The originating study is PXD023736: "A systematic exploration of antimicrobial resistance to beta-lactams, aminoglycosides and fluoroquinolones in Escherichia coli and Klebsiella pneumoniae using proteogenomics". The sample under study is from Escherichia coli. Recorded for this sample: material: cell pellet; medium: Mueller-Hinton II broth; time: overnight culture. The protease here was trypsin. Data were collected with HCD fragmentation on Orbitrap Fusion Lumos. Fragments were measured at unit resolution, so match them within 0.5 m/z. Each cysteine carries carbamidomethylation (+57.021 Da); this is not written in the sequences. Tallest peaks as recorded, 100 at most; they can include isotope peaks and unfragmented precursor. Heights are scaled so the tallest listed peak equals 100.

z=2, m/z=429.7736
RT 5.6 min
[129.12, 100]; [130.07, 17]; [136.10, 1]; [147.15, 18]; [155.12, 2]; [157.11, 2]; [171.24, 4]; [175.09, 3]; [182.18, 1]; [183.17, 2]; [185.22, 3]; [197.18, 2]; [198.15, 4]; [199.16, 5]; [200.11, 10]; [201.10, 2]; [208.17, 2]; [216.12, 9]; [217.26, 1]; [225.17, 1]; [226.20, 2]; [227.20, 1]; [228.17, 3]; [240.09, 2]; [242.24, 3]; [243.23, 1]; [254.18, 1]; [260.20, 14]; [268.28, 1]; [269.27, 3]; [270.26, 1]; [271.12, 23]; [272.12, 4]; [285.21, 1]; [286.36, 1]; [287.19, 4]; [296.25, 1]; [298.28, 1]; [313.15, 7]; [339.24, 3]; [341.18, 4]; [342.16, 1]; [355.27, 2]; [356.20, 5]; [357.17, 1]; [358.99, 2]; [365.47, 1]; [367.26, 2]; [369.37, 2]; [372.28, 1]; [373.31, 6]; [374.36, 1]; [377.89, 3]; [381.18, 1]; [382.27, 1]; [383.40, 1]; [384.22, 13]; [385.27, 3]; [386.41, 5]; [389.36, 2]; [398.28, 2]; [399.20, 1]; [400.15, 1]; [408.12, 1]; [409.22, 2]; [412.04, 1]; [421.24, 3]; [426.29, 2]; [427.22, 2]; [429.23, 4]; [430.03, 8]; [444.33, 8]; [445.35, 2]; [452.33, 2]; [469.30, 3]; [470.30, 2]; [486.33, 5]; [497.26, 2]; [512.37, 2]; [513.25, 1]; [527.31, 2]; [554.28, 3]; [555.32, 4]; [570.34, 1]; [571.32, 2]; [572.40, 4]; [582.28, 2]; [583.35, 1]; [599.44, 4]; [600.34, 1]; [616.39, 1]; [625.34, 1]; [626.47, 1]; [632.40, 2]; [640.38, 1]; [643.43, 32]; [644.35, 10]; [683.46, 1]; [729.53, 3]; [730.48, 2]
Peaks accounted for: {"147.15": "y1+", "260.20": "y2+", "373.31": "y3+", "444.33": "y4+", "572.40": "y5+", "643.43": "y6+", "216.12": "b2+", "287.19": "b3+", "486.33": "b5+", "599.44": "b6+", "129.12": "y1-H2O+", "242.24": "y2-H2O+", "198.15": "b2-H2O+", "199.16": "b2-NH3+", "269.27": "b3-H2O+", "469.30": "b5-NH3+", "374.36": "y3+ 13C", "445.35": "y4+ 13C", "600.34": "b6+ 13C", "644.35": "y6+ 13C"}
Peptide: SKAQALLK
P(correct): 99%
Modifications: none | Formula: C38H71N11O11 | Mass error: -0.9 ppm | Bonds covered: 6 of 7 | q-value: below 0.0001 | Source protein: Uncharacterized protein YgaM (ygaM, P0ADQ9) | Neutral mass: 857.533 Da | Order not fixed by the main ion series: S1-K2